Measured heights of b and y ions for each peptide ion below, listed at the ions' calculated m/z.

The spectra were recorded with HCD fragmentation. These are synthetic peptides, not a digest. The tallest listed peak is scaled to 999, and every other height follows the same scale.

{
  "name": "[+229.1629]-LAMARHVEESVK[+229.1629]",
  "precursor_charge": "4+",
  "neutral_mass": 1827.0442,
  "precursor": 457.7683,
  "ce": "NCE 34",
  "m_z": [238.176, 303.848, 343.254, 376.276, 379.885, 386.739, 414.291, 422.899, 451.910, 455.268, 475.344, 504.802, 545.332, 562.376, 569.324, 616.369, 633.845, 677.361, 691.419, 772.470, 909.529],
  "I": [10, 50, 50, 999, 80, 260, 70, 50, 20, 490, 240, 190, 40, 190, 270, 30, 220, 90, 70, 60, 10],
  "assignment": ["y2++", "b6+++", "b1", "y1", "b8+++", "b5++", "b2", "b9+++", "b10+++", "b6++", "y2", "b7++", "b3", "y3", "b8++", "b4", "b9++", "b10++", "y4", "b5", "b6"]
}

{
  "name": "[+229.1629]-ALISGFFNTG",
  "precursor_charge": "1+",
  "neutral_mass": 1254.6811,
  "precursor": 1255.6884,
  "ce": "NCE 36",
  "m_z": [301.207, 414.291, 527.375, 614.407, 671.429, 818.497, 965.566, 1079.609],
  "I": [699, 999, 390, 220, 260, 130, 40, 30],
  "assignment": ["b1", "b2", "b3", "b4", "b5", "b6", "b7", "b8"]
}

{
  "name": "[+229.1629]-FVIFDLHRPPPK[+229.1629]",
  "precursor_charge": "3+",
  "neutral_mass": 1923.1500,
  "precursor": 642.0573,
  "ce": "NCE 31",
  "m_z": [237.168, 285.694, 334.221, 376.276, 377.239, 412.271, 473.328, 476.307, 480.801, 537.343, 551.318, 570.381, 589.391, 594.856, 629.369],
  "I": [20, 150, 150, 380, 330, 70, 450, 320, 90, 999, 40, 480, 250, 30, 310],
  "assignment": ["y2++", "y3++", "y4++", "y1", "b1", "y5++", "y2", "b2", "y6++", "y7++", "b7++", "y3", "b3", "y8++", "b8++"]
}

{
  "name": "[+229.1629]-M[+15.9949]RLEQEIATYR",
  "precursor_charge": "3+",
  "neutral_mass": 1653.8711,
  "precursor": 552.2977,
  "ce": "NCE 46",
  "m_z": [175.119, 312.179, 338.182, 377.206, 439.230, 510.267, 516.771, 573.313, 608.831, 623.351, 639.844, 752.394, 880.452, 1009.495, 1122.579],
  "I": [999, 20, 180, 20, 200, 549, 70, 20, 20, 410, 140, 250, 210, 150, 100],
  "assignment": ["y1", "y5++", "y2", "b1", "y3", "y4", "b6++", "b7++", "b8++", "y5", "y10++", "y6", "y7", "y8", "y9"]
}

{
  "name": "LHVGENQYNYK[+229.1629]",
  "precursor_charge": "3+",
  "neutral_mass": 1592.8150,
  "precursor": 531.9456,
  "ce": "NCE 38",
  "m_z": [251.150, 268.645, 270.173, 325.666, 350.219, 376.276, 389.696, 407.240, 528.249, 536.283, 539.339, 650.326, 653.382, 778.384, 816.445, 941.448, 1055.490],
  "I": [599, 30, 20, 170, 360, 999, 40, 80, 70, 300, 789, 210, 779, 330, 130, 20, 20],
  "assignment": ["b2", "b5++", "y2++", "b6++", "b3", "y1", "b7++", "b4", "b9++", "b5", "y2", "b6", "y3", "b7", "y4", "b8", "b9"]
}

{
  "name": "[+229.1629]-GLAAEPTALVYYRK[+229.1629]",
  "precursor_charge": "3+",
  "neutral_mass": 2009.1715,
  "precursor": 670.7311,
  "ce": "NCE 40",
  "m_z": [266.692, 287.192, 348.224, 376.276, 400.276, 429.755, 471.313, 479.290, 535.832, 542.350, 571.350, 621.874, 670.400, 671.393, 695.440, 734.922, 768.445, 770.440, 805.959, 858.503, 862.501, 869.493, 940.530, 957.572, 1053.614, 1070.656, 1141.693, 1152.683, 1242.741, 1339.794, 1468.836, 1539.873],
  "I": [10, 160, 10, 370, 140, 20, 220, 30, 20, 290, 30, 20, 699, 999, 30, 40, 20, 50, 50, 100, 20, 70, 240, 80, 100, 60, 60, 20, 40, 260, 50, 20],
  "assignment": ["y2++", "b1", "y3++", "y1", "b2", "y4++", "b3", "y5++", "y6++", "b4", "y7++", "y8++", "y9++", "b5", "y3", "y10++", "b6", "y11++", "y12++", "y4", "y13++", "b7", "b8", "y5", "b9", "y6", "y7", "b10", "y8", "y9", "y10", "y11"]
}

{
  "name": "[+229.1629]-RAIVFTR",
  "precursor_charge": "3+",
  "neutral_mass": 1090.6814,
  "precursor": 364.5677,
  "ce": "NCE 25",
  "m_z": [175.119, 193.639, 212.121, 229.158, 261.655, 276.167, 285.700, 335.234, 408.768, 423.235, 457.308, 459.292, 522.303, 570.393, 635.388, 669.461, 706.425, 816.529],
  "I": [460, 320, 40, 140, 50, 190, 120, 230, 430, 999, 50, 320, 579, 30, 200, 60, 130, 50],
  "assignment": ["y1", "b1++", "y3++", "b2++", "y4++", "y2", "b3++", "b4++", "b5++", "y3", "b2", "b6++", "y4", "b3", "y5", "b4", "y6", "b5"]
}